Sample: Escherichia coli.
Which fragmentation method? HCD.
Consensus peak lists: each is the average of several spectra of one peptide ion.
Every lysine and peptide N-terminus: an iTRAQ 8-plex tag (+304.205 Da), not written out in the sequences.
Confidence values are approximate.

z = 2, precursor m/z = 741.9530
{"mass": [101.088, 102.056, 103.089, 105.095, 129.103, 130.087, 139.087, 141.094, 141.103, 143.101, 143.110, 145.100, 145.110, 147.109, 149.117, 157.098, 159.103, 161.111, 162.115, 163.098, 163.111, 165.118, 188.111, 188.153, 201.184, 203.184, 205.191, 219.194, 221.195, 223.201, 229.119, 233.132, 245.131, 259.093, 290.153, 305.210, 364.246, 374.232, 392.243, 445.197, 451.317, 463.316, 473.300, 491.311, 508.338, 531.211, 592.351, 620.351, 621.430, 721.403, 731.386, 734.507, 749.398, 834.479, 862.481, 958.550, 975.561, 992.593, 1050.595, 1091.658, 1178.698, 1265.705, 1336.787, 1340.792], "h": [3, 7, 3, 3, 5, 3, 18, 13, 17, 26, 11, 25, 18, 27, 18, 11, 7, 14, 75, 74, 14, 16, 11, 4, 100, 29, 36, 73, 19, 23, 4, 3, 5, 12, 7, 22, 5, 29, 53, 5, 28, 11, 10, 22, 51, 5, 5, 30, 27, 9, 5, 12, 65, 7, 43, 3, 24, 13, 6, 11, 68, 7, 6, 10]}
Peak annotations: imm E 102.06 | whole tag 305.21 | a_1 364.25 | b_1 392.24 | y_1 451.32 | a_2 463.32 | b_2-H2O 473.30 | b_2 491.31 | y_2 508.34 | a_3 592.35 | b_3 620.35 | y_3 621.43 | a_4 721.40 | b_4-H2O 731.39 | y_4 734.51 | b_4 749.40 | a_5 834.48 | b_5 862.48 | b_6 975.56 | y_6 992.59 | y_7 1091.66
Candidate peptides:
* SVEEILGK 0.99
Molecular formula: C52[13C]14H115N15[15N]2O20 | Theoretical neutral mass: 1481.8915 Da | Cleavages seen: 7 of 7 | Protein match: Small ribosomal subunit protein uS5 (rpsE, P0A7W1) | Residues whose order the peaks leave open: none